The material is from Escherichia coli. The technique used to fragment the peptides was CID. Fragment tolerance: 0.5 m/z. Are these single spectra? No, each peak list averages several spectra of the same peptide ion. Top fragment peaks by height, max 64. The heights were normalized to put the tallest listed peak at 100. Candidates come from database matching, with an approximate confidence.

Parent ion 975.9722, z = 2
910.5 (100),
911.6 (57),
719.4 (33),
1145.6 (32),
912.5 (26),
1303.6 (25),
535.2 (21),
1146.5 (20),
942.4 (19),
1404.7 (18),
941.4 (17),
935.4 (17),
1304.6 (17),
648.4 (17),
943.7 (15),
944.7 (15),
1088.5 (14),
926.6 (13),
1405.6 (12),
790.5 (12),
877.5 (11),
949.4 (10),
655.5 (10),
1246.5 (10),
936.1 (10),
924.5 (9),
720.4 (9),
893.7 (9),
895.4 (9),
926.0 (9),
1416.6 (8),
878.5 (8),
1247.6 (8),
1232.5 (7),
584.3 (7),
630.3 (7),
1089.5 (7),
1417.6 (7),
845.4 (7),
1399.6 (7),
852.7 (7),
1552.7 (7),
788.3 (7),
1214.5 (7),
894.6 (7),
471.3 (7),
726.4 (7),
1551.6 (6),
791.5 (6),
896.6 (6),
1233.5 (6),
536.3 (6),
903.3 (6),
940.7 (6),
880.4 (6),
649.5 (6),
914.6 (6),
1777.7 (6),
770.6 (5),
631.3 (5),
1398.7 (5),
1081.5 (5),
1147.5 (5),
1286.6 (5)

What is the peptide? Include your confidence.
{"GATGLM(+15.99)TGTGNPSAAINM(+15.99)VR": "99%"}

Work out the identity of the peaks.
  535.2 y4+
  536.3 y4+ 13C
  648.4 y5+ or b7+
  719.4 y6+
  720.4 y6+ 13C
  788.3 b9-H2O+
  790.5 y7+
  791.5 y7+ 13C
  845.4 b10-H2O+
  877.5 y8+
  878.5 y8+ 13C
  1088.5 y10+
  1089.5 y10+ 13C
  1145.6 y11+
  1146.5 y11+ 13C
  1214.5 b14-H2O+
  1232.5 b14+
  1233.5 b14+ 13C
  1246.5 y12+
  1247.6 y12+ 13C
  1303.6 b15+ or y13+
  1398.7 b16-H2O+
  1399.6 b16-NH3+
  1404.7 y14+
  1405.6 y14+ 13C
  1416.6 b16+
  1417.6 b16+ 13C
  1551.6 y15+
  1552.7 y15+ 13C